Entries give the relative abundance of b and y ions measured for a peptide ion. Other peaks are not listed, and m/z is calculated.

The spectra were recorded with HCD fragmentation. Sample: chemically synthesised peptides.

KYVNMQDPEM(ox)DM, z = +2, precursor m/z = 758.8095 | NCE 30
150.058 14 y1
265.085 37 y2
292.166 8 b2
391.234 27 b3
412.121 41 y3
505.277 6 b4
541.163 4 y4
553.253 4 b9^2
636.317 19 b5
638.216 65 y5
753.243 13 y6
764.376 23 b6
879.403 100 b7
1105.498 33 b9
1252.534 5 b10

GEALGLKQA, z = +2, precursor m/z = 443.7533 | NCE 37
187.071 100 b2
218.114 12 y2
258.108 40 b3
346.208 25 y3
428.214 1 b5
459.293 3 y4
516.314 19 y5
629.398 5 y6
700.435 4 y7

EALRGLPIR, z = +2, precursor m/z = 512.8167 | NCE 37
175.119 100 y1
201.087 17 b2
288.203 4 y2
320.692 10 b6^2
356.235 2 y6^2
369.219 12 b7^2
385.256 31 y3
412.777 6 y7^2
448.295 31 y8^2
470.272 10 b4
498.340 8 y4
527.294 8 b5
555.361 63 y5
640.378 56 b6
737.430 8 b7
850.515 29 b8

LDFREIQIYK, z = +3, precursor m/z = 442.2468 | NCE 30
147.113 31 y1
229.118 15 b2
310.176 49 y2
331.169 2 b5^2
423.260 10 y3
451.740 2 b7^2
475.277 5 y7^2
548.811 81 y8^2
551.319 5 y4
606.325 100 y9^2
661.330 13 b5
664.403 2 y5
774.414 4 b6
793.445 2 y6
902.473 27 b7

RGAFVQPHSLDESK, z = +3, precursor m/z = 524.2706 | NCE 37
147.113 24 y1
234.145 43 y2
266.156 8 b5^2
285.167 6 b3
330.185 6 b6^2
363.187 9 y3
378.711 3 b7^2
408.198 9 y7^2
432.235 71 b4
447.241 20 b8^2
456.725 5 y8^2
478.214 11 y4
490.757 23 b9^2
531.304 70 b5
547.299 3 b10^2
591.298 10 y5
604.812 35 b11^2
659.362 100 b6
669.333 6 b12^2
678.330 36 y6
712.849 1 b13^2
756.415 4 b7
815.389 14 y7
893.474 5 b8
912.442 16 y8

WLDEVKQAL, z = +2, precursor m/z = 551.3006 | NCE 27
132.102 15 y1
203.139 11 y2
300.171 32 b2
331.198 7 y3
415.198 8 b3
450.235 2 b7^2
459.293 28 y4
485.753 4 b8^2
544.240 5 b4
558.361 18 y5
643.309 7 b5
687.404 13 y6
771.404 4 b6
802.430 100 y7
899.462 8 b7
915.515 29 y8
970.499 8 b8

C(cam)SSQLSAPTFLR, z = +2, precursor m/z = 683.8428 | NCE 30
175.119 11 y1
248.070 25 b2
288.203 4 y2
335.102 11 b3
435.271 4 y3
463.161 16 b4
576.245 7 b5
633.372 55 y5
704.409 29 y6
734.314 2 b7
791.441 100 y7
904.525 45 y8
1032.584 20 y9
1119.616 23 y10
1206.648 5 y11

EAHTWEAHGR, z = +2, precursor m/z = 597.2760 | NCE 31
175.119 7 y1
201.087 1 b2
232.140 12 y2
338.146 47 b3
369.199 13 y3
428.707 4 y7^2
439.194 13 b4
440.236 27 y4
497.236 66 y8^2
532.755 15 y9^2
569.279 35 y5
625.273 4 b5
754.315 4 b6
755.358 82 y6
825.353 2 b7
856.406 100 y7
962.411 1 b8
993.465 7 y8
1019.433 2 b9

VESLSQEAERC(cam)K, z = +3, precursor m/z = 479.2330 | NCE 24
229.118 14 b2
316.150 2 b3
460.716 1 y7^2
463.245 1 y3
504.232 14 y8^2
560.774 7 y9^2
592.287 1 y4
604.290 100 y10^2
663.324 2 y5
668.812 42 y11^2
792.367 2 y6
920.425 1 y7
1007.457 3 y8

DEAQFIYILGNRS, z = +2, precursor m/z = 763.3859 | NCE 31
245.077 59 b2
262.151 4 y2
316.114 29 b3
376.194 6 y3
433.215 47 y4
444.173 23 b4
546.299 44 y5
591.241 26 b5
659.383 36 y6
704.325 8 b6
822.447 100 y7
867.388 5 b7
935.531 55 y8
1082.599 56 y9
1210.658 11 y10
1281.695 7 y11

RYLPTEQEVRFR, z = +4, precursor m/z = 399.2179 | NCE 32
175.119 47 y1
239.648 3 y3^2
289.182 25 y4^2
320.172 100 b2
322.187 14 y2
353.703 6 y5^2
387.872 5 y9^3
417.733 33 y6^2
433.256 91 b3
482.254 41 y7^2
532.778 54 y8^2
581.304 24 y9^2
834.458 5 y6
963.501 3 y7

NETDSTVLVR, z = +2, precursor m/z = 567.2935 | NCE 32
175.119 11 y1
244.093 29 b2
274.187 7 y2
345.140 4 b3
387.271 18 y3
486.340 14 y4
587.388 16 y5
674.420 36 y6
789.446 47 y7
890.494 100 y8
1019.537 3 y9